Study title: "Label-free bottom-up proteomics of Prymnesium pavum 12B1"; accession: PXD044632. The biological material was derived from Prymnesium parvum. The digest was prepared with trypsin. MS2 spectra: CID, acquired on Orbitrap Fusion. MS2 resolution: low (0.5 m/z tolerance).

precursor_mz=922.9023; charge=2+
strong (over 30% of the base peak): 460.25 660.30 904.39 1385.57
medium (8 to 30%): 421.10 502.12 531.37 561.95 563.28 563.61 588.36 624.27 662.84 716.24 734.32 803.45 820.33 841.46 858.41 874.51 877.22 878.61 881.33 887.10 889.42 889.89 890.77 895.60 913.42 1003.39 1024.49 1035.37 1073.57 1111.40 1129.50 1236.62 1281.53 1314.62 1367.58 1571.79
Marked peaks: 460.25 is y4+, 531.37 is y5+, 588.36 is y6+, 803.45 is y9+, 874.51 is y10+, 1073.57 is y12+, 1236.62 is y13+, 1571.79 is y16+, 421.10 is b3+, 1129.50 is b10+, 1314.62 is b13+, 1385.57 is b14+, 660.30 is y14-H2O++, 1024.49 is b9-H2O+, 1367.58 is b14-H2O+
Putative peptide: C(+57.02)IM(+15.99)STYQAASGAGAPGMR
Reliability: 99%
Formula: C74H121N23O26S3; Precursor mass error: -6.2 ppm; Share of listed intensity explained: 51%; Bond coverage: 10 of 17; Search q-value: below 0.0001; Protein: aspartate-semialdehyde dehydrogenase (AB1Y20_021501, A0AB34JIF0); Precursor neutral mass: 1843.790 Da